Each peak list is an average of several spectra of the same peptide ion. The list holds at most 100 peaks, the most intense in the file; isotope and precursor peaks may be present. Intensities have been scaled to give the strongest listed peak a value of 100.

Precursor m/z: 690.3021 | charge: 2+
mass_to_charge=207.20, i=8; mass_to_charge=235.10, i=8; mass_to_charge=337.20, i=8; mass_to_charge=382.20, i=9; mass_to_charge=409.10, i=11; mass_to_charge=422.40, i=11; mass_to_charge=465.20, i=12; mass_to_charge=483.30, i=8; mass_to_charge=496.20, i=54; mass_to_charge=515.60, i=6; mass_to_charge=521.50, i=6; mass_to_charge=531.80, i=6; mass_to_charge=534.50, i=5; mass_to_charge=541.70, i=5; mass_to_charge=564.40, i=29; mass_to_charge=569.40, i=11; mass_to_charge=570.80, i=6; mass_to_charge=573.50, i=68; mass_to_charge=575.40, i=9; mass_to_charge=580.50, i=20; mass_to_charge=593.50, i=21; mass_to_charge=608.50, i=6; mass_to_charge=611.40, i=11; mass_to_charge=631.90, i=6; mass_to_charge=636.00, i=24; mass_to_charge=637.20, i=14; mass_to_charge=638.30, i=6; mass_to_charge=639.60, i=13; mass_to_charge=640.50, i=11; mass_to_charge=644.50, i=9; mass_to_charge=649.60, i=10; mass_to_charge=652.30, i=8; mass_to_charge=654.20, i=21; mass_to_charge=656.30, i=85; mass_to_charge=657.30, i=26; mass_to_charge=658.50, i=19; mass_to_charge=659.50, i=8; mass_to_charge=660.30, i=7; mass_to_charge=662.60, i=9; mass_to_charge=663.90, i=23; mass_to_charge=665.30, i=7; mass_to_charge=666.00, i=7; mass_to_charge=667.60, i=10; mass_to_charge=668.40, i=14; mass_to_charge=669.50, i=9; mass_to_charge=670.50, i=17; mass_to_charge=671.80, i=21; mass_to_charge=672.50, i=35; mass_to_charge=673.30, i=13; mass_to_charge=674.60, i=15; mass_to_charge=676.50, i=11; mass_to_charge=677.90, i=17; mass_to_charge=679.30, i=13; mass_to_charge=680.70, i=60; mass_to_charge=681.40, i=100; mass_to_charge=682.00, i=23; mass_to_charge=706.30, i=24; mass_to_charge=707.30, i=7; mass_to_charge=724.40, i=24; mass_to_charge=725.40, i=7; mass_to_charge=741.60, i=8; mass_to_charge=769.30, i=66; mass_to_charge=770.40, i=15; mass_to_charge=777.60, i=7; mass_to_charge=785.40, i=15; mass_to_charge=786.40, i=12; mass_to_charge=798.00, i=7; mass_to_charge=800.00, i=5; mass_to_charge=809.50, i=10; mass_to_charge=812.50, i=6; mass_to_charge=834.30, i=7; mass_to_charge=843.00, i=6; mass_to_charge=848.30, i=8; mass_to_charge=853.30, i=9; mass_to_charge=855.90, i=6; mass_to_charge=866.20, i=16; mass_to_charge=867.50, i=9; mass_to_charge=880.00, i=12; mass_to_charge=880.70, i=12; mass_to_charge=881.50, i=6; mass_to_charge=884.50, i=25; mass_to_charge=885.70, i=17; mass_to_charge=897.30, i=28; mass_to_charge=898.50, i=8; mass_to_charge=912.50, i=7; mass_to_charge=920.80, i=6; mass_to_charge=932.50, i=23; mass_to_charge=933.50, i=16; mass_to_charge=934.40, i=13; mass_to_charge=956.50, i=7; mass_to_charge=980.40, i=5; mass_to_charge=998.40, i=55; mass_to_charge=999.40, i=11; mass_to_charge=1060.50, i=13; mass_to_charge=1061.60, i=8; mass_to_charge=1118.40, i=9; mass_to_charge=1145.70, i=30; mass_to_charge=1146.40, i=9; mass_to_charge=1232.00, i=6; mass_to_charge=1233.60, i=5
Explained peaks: 409.10 = y3, 496.20 = y4, 656.30 = y5, 769.30 = y6, 897.30 = y7, 998.40 = y8, 573.50 = y9++, 235.10 = b2, 382.20 = b3, 483.30 = b4, 611.40 = b5, 724.40 = b6, 884.50 = b7, 1118.40 = b9, 1233.60 = b10, 980.40 = y8-H2O, 465.20 = b4-H2O, 706.30 = b6-H2O, 207.20 = a2, 681.40 = parent-H2O++, 657.30 = y5 13C, 725.40 = b6 13C, 770.40 = y6 13C, 999.40 = y8 13C
Top candidate: SFFTQLC[Carbamidomethyl]SM[Oxidation]DK, confident, 99%
Modifications: carbamidomethylation on C7 and oxidation on M9 | Chemical formula: C59H90N14O20S2 | Theoretical neutral mass: 1378.5897 Da | Explained intensity: 42% | Backbone bonds with an ion: 9 of 10 | Protein's organism: Schizosaccharomyces pombe | Residues the ladder does not order: S1-F2

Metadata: The biological source of the sample is Schizosaccharomyces pombe. Fragment ions were generated by CID. Fragments were measured at unit resolution, so match them within 0.5 m/z.